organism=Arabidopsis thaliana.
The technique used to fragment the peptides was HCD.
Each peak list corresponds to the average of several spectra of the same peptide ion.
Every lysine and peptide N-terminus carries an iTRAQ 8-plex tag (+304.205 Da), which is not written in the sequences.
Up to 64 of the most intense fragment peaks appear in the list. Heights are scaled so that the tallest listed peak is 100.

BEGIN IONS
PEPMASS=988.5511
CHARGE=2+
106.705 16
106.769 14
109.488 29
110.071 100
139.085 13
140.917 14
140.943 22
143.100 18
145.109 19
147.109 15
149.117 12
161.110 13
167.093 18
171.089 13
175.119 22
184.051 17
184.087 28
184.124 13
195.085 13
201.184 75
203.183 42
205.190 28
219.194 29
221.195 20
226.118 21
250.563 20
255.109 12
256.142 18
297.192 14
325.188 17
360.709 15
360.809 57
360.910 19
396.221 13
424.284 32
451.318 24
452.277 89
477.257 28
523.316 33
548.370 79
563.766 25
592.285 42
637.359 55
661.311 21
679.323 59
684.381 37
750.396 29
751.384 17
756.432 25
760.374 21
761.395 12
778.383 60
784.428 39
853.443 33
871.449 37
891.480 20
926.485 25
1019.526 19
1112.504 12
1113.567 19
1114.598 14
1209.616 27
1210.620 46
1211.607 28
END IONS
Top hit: FANFSIESEVPK - confident
Modifications: only the fixed ones; Formula: C77[13C]14H142N20[15N]2O26; Bonds covered: 8 of 11; Protein: Glutathione S-transferase U19 (GSTU19, Q9ZRW8); Position in protein: 170-181; Species: Arabidopsis thaliana; Stretches of unproven order: I6-E7, S8-V10
Fragment matches:
mz,ion
451.318,y1
548.370,y2
452.277,b1
523.316,b2
637.359,b3
784.428,b4
871.449,b5
1113.567,b7
853.443,b5-H2O
424.284,a1
756.432,a4